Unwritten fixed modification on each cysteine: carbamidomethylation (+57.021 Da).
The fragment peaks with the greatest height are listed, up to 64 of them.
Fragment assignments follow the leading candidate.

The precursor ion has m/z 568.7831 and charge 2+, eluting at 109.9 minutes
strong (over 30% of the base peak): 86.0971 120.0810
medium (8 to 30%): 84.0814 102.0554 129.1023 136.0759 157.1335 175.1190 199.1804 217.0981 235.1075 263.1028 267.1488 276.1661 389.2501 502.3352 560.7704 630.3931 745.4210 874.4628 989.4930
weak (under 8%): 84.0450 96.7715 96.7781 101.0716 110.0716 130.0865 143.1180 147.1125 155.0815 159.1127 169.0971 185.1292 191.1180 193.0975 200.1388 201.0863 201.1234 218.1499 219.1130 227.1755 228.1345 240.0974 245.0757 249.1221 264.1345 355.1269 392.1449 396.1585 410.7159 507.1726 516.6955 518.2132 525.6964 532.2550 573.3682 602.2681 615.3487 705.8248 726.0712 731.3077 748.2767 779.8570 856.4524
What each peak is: 276.1661 y(2) +SR(me), 389.2501 y(3) +I, 502.3352 y(4) +L, 573.3682 y(5) +A, 630.3931 y(6) +G, 745.4210 y(7) +D, 874.4628 y(8) +E, 989.4930 y(9) +D, 263.1028 b(2) +FD, 392.1449 b(3) +E, 507.1726 b(4) +D, 856.4524 y(8)-H2O, 235.1075 a(2), 157.1335 AL-CO internal, 185.1292 AL internal, 199.1804 LI-CO internal, 201.1234 IS internal, 227.1755 LI internal, 245.0757 DE internal, 84.0450 imm(E-H2O), 86.0971 imm(L/I), 102.0554 imm(E), 120.0810 imm(F)
Proposed peptide: FDEDGALISR(me), 55%
Precursor neutral mass: 1135.552 Da

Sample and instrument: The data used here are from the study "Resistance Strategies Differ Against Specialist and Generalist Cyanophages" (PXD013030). The sample: organism: Synechococcus; treatment: cyanophage infection. Protease used: trypsin. The instrument in this experiment was Q Exactive; ions were fragmented by HCD.